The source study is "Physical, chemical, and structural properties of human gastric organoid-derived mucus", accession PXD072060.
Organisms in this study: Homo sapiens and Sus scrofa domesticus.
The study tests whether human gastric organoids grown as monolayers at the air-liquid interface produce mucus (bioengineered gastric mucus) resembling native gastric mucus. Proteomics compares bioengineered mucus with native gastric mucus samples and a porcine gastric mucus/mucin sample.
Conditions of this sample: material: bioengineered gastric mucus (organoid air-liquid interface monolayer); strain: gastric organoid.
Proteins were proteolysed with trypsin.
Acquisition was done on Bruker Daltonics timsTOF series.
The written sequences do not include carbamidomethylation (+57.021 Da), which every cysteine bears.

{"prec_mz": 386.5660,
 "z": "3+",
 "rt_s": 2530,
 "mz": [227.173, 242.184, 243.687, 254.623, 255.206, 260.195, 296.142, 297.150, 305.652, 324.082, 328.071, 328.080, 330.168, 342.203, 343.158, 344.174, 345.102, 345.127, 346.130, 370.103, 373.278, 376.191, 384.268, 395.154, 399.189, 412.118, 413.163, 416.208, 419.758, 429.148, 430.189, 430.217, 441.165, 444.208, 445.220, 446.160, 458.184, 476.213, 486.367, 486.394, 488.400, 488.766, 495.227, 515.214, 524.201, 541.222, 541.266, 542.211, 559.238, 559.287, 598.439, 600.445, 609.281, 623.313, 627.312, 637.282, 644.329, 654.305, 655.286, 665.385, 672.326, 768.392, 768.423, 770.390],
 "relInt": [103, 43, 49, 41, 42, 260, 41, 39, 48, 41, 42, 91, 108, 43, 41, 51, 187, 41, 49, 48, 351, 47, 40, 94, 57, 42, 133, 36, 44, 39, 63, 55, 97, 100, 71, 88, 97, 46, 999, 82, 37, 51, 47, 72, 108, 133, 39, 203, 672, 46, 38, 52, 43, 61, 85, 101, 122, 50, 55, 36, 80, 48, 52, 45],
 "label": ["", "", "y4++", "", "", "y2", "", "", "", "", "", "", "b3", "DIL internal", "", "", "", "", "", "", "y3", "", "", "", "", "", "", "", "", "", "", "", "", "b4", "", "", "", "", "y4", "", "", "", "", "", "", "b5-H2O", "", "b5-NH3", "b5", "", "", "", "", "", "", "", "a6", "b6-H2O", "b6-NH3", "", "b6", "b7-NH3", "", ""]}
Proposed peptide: TLDNDILLIK (very strong)
Modifications: none | Monoisotopic mass: 1156.6703 Da | Explained intensity: 52% | Precursor neutral mass: 1156.676 Da